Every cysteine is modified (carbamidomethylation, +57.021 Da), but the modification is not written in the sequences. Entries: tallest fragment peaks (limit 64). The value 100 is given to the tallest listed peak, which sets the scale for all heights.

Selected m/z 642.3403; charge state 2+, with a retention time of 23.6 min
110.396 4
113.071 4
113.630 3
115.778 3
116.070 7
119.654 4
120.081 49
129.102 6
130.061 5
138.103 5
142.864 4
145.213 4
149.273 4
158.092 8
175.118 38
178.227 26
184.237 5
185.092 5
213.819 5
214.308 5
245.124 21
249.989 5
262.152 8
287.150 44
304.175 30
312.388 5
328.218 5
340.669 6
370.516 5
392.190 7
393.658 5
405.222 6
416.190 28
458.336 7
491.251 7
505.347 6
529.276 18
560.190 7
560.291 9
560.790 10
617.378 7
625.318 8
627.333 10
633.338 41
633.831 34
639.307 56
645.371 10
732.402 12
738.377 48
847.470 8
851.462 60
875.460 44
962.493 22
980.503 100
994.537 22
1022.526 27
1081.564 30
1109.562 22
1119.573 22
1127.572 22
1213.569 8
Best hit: FRELVSE[Methyl]FSR
Reliability: high
Competing matches: none
Theoretical neutral mass: 1282.6670 Da
Explained intensity: 80%
Backbone bonds with an ion: 8 of 9
Protein match: Receptor tyrosine-protein kinase erbB-2 (ERBB2, P04626)
Location: 969-978
Species: Homo sapiens
Measured neutral mass: 1282.666 Da
Order not shown by the fragments: F1-R2
Matched peaks:
110.396 4 unknown
113.071 4 unknown
113.630 3 unknown
115.778 3 unknown
116.070 7 unknown
119.654 4 unknown
120.081 49 imm(F)
129.102 6 unknown
130.061 5 unknown
138.103 5 unknown
142.864 4 unknown
145.213 4 unknown
149.273 4 unknown
158.092 8 y1-NH3
175.118 38 y1
178.227 26 unknown
184.237 5 unknown
185.092 5 unknown
213.819 5 unknown
214.308 5 unknown
245.124 21 y2-NH3
249.989 5 unknown
262.152 8 y2
287.150 44 b2-NH3
304.175 30 b2
312.388 5 unknown
328.218 5 unknown
340.669 6 unknown
370.516 5 unknown
392.190 7 y3-NH3
393.658 5 unknown
405.222 6 a3
416.190 28 b3-NH3
458.336 7 unknown
491.251 7 unknown
505.347 6 unknown
529.276 18 b4-NH3
560.190 7 unknown
560.291 9 y9-NH3++
560.790 10 y9-NH3++ iso1
617.378 7 a5
625.318 8 unknown
627.333 10 unknown
633.338 41 prec-H2O++
633.831 34 prec-NH3++
639.307 56 y5
645.371 10 b5
732.402 12 b6
738.377 48 y6
847.470 8 a7
851.462 60 y7
875.460 44 b7
962.493 22 y8-H2O
980.503 100 y8
994.537 22 a8
1022.526 27 b8
1081.564 30 a9
1109.562 22 b9
1119.573 22 y9-NH3
1127.572 22 unknown
1213.569 8 unknown

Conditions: Organism: Homo sapiens. Sample conditions: material: ErbB2 immunoprecipitate, gel band. Proteolysis was carried out with trypsin. Measured on Orbitrap Fusion (HCD).